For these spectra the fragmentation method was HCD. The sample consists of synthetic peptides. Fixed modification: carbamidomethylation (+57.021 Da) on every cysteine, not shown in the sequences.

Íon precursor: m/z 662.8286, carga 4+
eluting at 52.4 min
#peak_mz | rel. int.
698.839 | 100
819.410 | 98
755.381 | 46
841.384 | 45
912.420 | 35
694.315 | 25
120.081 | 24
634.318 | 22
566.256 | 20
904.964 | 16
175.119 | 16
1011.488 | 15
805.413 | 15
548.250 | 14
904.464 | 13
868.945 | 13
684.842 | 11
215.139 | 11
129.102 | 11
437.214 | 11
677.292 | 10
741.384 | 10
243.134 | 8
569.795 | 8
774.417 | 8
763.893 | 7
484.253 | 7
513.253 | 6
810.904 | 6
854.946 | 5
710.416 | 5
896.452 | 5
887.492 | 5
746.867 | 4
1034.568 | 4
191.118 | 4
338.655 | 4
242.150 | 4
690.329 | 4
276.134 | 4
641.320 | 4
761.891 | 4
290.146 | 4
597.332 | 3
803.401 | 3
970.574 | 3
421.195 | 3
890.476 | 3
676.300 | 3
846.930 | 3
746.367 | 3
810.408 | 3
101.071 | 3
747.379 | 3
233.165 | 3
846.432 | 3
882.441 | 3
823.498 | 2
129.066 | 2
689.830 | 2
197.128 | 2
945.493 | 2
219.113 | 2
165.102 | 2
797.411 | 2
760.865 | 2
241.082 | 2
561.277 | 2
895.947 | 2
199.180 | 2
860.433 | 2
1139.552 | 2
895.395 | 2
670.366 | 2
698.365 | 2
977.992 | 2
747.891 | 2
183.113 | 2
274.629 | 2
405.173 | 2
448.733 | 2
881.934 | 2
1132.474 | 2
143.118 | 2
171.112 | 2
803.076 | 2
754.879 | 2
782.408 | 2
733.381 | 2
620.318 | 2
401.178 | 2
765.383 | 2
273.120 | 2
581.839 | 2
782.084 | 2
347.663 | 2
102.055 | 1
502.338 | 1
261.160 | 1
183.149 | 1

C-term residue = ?
Arginine (R).

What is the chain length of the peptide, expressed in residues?
The peptide is 21 residues long.

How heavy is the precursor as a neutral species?
Applying (m/z − 1.00728) × 4 yields 2647.285 Da.

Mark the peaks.
175.119 [y_1 +R]; 290.146 [y_2 +D]; 437.214 [y_3 +F]; 219.113 [y_3²⁺]; 566.256 [y_4 +E]; 694.315 [y_5 +Q]; 347.663 [y_5²⁺]; 841.384 [y_6 +F]; 421.195 [y_6²⁺]; 912.420 [y_7 +A]; 1011.488 [y_8 +V]; 1139.552 [y_9 +Q]; 401.178 [b_3 +DRE]; 670.366 [b_5 +LR]; 896.452 [b_7 +PE]; 448.733 [b_7²⁺]; 513.253 [b_8²⁺ +E]; 569.795 [b_9²⁺ +I]; 634.318 [b_10²⁺ +E]; 698.839 [b_11²⁺ +E]; 755.381 [b_12²⁺ +L]; 819.410 [b_13²⁺ +Q]; 868.945 [b_14²⁺ +V]; 904.464 [b_15²⁺ +A]; 977.992 [b_16²⁺ +F]; 273.120 [y_2-NH3]; 548.250 [y_4-H2O]; 274.629 [y_4-H2O²⁺]; 676.300 [y_5-H2O]; 677.292 [y_5-NH3]; 338.655 [y_5-H2O²⁺]; 895.395 [y_7-NH3]; 803.401 [y_13-H2O²⁺]; 689.830 [b_11-H2O²⁺]; 690.329 [b_11-NH3²⁺]; 746.867 [b_12-NH3²⁺]; 810.408 [b_13-H2O²⁺]; 810.904 [b_13-NH3²⁺]; 860.433 [b_14-NH3²⁺]; 895.947 [b_15-NH3²⁺]; 143.118 [VA-CO internal]; 171.112 [VA internal]; 215.139 [EL-CO internal]; 242.150 [LQ internal]; 243.134 [EL internal]; 276.134 [FQ internal]; 405.173 [FQE internal]; 101.071 [Imm-Q]; 102.055 [Imm-E]; 120.081 [Imm-F]; 904.964 [b_15²⁺ iso1]

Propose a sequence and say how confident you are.
DRELRPEEIEELQVAFQEFDR
Certainty: 99%

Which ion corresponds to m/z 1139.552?
m/z 1139.552 represents y_9, namely the last 9 residues (QVAFQEFDR), charge 1+.